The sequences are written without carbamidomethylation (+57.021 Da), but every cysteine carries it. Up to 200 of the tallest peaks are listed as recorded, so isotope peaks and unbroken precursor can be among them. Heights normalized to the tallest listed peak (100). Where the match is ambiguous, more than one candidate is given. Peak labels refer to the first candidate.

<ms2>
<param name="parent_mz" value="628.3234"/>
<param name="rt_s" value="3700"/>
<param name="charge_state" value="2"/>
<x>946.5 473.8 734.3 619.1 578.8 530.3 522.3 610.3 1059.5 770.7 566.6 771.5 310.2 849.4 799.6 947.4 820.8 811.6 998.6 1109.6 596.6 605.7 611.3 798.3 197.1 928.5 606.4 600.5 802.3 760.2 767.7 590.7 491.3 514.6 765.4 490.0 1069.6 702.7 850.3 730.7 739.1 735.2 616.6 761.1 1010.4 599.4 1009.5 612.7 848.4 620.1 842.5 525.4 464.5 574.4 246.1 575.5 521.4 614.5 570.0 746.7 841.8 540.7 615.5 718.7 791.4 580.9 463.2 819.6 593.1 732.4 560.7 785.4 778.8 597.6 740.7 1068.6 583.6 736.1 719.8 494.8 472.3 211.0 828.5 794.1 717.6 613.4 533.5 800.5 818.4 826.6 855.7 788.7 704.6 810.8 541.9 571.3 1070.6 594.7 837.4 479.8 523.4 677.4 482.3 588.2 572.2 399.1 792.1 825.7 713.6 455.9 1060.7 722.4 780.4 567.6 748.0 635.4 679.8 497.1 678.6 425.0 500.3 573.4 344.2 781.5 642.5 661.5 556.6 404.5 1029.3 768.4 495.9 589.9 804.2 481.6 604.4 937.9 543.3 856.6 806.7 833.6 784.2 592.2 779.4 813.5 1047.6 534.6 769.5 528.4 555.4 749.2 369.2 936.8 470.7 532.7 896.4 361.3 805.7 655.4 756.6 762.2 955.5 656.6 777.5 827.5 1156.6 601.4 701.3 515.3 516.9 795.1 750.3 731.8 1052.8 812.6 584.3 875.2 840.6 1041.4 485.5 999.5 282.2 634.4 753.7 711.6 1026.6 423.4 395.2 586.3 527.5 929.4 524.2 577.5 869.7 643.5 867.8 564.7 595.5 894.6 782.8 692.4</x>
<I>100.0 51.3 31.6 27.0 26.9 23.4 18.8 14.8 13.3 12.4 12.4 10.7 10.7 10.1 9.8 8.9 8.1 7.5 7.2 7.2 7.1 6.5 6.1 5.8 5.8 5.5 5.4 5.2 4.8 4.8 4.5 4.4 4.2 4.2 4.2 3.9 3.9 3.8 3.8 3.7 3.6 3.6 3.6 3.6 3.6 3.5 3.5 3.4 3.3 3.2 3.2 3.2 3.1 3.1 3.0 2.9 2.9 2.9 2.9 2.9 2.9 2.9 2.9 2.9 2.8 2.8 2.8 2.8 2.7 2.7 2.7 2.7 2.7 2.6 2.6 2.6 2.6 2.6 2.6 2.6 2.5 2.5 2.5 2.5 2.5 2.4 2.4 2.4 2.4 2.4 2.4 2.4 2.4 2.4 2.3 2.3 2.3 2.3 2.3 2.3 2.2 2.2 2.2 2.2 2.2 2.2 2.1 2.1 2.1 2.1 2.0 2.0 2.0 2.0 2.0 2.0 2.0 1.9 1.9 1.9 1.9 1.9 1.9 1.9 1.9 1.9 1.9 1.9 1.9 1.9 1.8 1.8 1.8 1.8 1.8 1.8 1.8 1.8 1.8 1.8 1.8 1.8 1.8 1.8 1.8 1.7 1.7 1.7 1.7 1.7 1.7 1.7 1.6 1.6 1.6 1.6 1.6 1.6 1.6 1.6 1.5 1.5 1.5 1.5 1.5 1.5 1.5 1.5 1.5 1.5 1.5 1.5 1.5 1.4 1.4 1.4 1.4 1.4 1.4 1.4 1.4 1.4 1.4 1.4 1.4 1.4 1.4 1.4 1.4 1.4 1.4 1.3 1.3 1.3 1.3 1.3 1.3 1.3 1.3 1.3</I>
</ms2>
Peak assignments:
b2: 197.1
y2: 246.1
b3: 310.2
y9²⁺: 473.8
y4: 491.3
b5: 522.3
b5+i: 523.4
y10²⁺: 530.3
y11²⁺: 578.8
precursor-H2O²⁺: 619.1
y6: 677.4
y7: 734.3
y7+i: 735.2
b8: 765.4
y8: 849.4
y8+i: 850.3
y9: 946.5
y9+i: 947.4
b10: 1010.4
y10: 1059.5
ID: VPLPN(+0.98)GGEMNVK
Confidence: 0.99
Modifications: deamidation on N5; Chemical formula: C54H90N14O18S; Precursor error: +3.5 ppm; Share of listed intensity explained: 42%; Protein: Transcription elongation factor GreA (greA, A6QHF1); Species: Staphylococcus aureus; Measured neutral mass: 1254.632 Da; Order not fixed by the main ion series: G7-E8, M9-N10, V11-K12

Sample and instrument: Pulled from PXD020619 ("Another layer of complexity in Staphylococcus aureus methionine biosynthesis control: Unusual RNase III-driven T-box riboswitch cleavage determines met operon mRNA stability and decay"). The sample was prepared from Staphylococcus aureus subsp. aureus str. Newman. The peptides result from digestion with trypsin. Acquired with CID fragmentation. The fragment scans are low resolution (about ±0.5 m/z).